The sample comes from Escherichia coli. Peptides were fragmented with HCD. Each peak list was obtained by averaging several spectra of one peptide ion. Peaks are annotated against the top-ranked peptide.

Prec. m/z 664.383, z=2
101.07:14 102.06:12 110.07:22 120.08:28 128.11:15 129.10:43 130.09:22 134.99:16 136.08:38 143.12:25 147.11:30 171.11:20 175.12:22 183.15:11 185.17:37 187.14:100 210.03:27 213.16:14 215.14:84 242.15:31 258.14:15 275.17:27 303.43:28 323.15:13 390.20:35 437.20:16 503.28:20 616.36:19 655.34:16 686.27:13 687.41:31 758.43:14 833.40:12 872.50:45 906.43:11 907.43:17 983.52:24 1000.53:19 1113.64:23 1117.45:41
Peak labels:
ion	m/z
y1 +K	147.11
y2 +Q	275.17
y3 +D	390.20
y4 +I	503.28
y5 +L	616.36
y6 +A	687.41
y7 +A	758.43
y8 +N	872.50
y9 +Q	1000.53
y10 +L	1113.64
b2 +TL	215.14
y1-H2O	129.10
y1-NH3	130.09
y2-NH3	258.14
y9-NH3	983.52
a2	187.14
int. LQ	242.15
immonium Q	101.07
Top candidate: TLLQNAALIDQK - confident, 99%
PTMs: none
Elemental formula: C58H102N16O19
Explained intensity: 57%
Cleavages seen: 10 of 11